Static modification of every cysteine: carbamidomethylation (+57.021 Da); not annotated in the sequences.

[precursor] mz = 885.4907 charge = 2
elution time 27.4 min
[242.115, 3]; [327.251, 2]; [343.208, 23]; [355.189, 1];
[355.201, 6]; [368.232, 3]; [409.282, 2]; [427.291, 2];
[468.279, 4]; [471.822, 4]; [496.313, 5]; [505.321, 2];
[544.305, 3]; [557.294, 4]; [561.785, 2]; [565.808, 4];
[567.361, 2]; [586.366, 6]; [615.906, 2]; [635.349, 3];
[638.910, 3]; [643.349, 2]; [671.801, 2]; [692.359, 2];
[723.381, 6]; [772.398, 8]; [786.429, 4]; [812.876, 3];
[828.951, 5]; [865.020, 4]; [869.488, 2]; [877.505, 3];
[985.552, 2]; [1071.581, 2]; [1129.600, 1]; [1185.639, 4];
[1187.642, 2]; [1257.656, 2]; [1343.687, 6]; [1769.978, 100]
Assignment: LIVTSAGGSVIEGKDPAR (highly likely, 90%)
Modifications: none; Chemical formula: C76H132N22O26; Intensity explained: 67%; Backbone bonds with an ion: 8 of 17; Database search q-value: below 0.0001; From protein: Aminopeptidase P (BruAb1_1413, Q57C91); Location: 291-308; Measured neutral mass: 1768.967 Da; Order not fixed by the main ion series: I2-T4, S5-A6, V10-I11, G13-D15, P16-R18
Fragment assignments:
[242.115, 3] [?]; [327.251, 2] [?]; [343.208, 23] [y3]; [355.189, 1] [?];
[355.201, 6] [?]; [368.232, 3] [?]; [409.282, 2] [b4-H2O]; [427.291, 2] [b4];
[468.279, 4] [?]; [471.822, 4] [?]; [496.313, 5] [b5-H2O]; [505.321, 2] [?];
[544.305, 3] [?]; [557.294, 4] [?]; [561.785, 2] [?]; [565.808, 4] [?];
[567.361, 2] [b6-H2O]; [586.366, 6] [?]; [615.906, 2] [?]; [635.349, 3] [?];
[638.910, 3] [?]; [643.349, 2] [y6]; [671.801, 2] [?]; [692.359, 2] [?];
[723.381, 6] [?]; [772.398, 8] [y7]; [786.429, 4] [b9]; [812.876, 3] [?];
[828.951, 5] [y17++]; [865.020, 4] [?]; [869.488, 2] [?]; [877.505, 3] [?];
[985.552, 2] [?]; [1071.581, 2] [y10]; [1129.600, 1] [?]; [1185.639, 4] [y12];
[1187.642, 2] [?]; [1257.656, 2] [?]; [1343.687, 6] [y14]; [1769.978, 100] [prec]

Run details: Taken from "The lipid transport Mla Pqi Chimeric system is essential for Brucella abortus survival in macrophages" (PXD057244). The sample was prepared from Brucella abortus. The study characterises Mpc, a lipid transport complex with homology to the Mla and Pqi systems, in Brucella abortus, looking at its roles in envelope stress tolerance, macrophage survival and outer membrane vesicle lipid composition. This proteomics dataset is a Strep-tag pull-down of MpcA from a strain carrying chromosomal MpcA-StrepTag, used to identify its interaction partners. Recorded for this sample: material: cell lysate; extract: Strep-tag affinity pull-down of MpcA (MagStrep XT beads). Enzymatic digestion was performed using trypsin. The peptides were measured on timsTOF Pro.